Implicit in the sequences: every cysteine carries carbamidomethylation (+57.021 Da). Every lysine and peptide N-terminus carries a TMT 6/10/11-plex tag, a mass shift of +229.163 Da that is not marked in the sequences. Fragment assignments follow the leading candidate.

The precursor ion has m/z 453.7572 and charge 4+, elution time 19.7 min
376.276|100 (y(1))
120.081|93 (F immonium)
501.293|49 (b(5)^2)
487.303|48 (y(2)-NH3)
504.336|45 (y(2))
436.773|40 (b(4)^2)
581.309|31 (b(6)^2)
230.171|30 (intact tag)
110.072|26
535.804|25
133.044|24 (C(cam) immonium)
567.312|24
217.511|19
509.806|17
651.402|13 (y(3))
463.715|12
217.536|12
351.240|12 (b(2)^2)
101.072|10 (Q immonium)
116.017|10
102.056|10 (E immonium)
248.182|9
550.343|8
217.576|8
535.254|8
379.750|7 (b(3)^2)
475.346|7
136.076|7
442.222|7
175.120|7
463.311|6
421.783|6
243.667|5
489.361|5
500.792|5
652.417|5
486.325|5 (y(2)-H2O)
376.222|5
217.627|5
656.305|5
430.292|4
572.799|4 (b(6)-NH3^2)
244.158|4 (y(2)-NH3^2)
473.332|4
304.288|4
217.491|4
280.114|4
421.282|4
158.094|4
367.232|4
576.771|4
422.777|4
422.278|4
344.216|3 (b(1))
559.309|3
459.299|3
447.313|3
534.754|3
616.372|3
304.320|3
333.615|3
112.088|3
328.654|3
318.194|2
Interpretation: NKGNECFQK [firm]
Theoretical neutral mass: 1810.9968 Da; Precursor mass error: +1.6 ppm; Backbone bonds with an ion: 8 of 8; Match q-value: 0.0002; From protein: Stress-induced-phosphoprotein 1 (Stip1, O35814); Organism: Rattus norvegicus; Precursor neutral mass: 1811.000 Da; Residues whose order the peaks leave open: none

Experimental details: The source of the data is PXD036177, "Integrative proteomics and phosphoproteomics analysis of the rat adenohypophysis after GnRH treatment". The biological material was derived from Rattus norvegicus. Conditions of this sample: material: adenohypophysis; multiplexed conditions: negative control and GnRH (gonadorelin) treated. Proteolysis was carried out with trypsin. Mass spectrometer Q Exactive HF, fragmentation HCD.